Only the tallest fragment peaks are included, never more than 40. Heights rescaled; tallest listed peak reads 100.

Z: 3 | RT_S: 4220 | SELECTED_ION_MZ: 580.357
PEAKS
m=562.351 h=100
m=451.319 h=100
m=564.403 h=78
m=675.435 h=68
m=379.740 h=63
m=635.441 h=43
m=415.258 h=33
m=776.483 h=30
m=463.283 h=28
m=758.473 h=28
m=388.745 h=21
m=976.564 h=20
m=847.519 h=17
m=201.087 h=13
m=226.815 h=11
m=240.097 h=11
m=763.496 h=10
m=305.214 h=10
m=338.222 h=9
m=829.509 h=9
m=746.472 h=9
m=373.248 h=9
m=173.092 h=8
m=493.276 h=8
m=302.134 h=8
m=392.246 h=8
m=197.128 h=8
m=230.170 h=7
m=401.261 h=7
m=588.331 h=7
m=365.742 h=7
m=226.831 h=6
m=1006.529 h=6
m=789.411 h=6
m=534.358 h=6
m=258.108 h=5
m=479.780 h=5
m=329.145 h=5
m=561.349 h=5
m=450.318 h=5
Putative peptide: [TMTpro]-SAVLTAEQALK[TMTpro] - firm
Modified residues: a TMTpro tag on the N-terminus and a TMTpro tag on K11
Theoretical neutral mass: 1738.0486 Da
What each peak is: 173.092: int. TA | 201.087: int. AE | 240.097: int. EQ-18 | 258.108: int. EQ | 302.134: int. TAE | 305.214: intact tag | 329.145: int. AEQ | 392.246: b1 | 451.319: y1 | 463.283: b2 | 534.358: a3 | 562.351: b3 | 564.403: y2 | 635.441: y3 | 675.435: b4 | 746.472: y4-17 | 758.473: b5-18 | 763.496: y4 | 776.483: b5 | 829.509: b6-18 | 847.519: b6 | 976.564: b7

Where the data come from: The digesting enzyme was trypsin. Data acquired on Orbitrap Fusion Lumos.